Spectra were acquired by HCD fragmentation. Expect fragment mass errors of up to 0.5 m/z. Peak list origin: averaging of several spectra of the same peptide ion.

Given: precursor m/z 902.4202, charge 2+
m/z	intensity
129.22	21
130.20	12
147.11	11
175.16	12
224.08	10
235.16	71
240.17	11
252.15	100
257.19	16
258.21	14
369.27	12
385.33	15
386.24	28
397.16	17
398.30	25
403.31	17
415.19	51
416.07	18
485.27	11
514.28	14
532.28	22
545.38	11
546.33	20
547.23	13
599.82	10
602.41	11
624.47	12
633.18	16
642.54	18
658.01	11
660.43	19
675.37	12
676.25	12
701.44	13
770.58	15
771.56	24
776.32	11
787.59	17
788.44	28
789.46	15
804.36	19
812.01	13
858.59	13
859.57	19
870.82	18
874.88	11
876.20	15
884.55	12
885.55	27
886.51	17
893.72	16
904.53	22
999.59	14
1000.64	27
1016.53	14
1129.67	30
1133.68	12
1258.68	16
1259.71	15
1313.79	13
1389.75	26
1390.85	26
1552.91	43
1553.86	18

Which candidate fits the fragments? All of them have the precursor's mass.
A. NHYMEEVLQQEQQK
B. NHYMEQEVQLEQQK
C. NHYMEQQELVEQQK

A, NHYMEEVLQQEQQK. In terms of matched b and y ions, the counts are 17 for A, 12 for B and 12 for C.

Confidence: 99%
Peak assignments: y1-H2O = 129.22; y1 = 147.11; b2-NH3 = 235.16; b2 = 252.15; y2-H2O = 257.19; y3-H2O = 385.33; y3-NH3 = 386.24; b3-H2O = 397.16; b3-NH3 = 398.30; y3 = 403.31; b3 = 415.19; b3 13C = 416.07; y4 = 532.28; b4 = 546.33; y5 = 660.43; b5 = 675.37; b11²⁺ = 701.44; a6 = 776.32; y6 = 788.44; y6 13C = 789.46; b6 = 804.36; y7-NH3 = 884.55; p-H2O²⁺ = 893.72; b8-NH3 = 999.59; y8 = 1000.64; b8 = 1016.53; y9 = 1129.67; y10 = 1258.68; y10 13C = 1259.71; y11 = 1389.75; y11 13C = 1390.85; y12 = 1552.91; y12 13C = 1553.86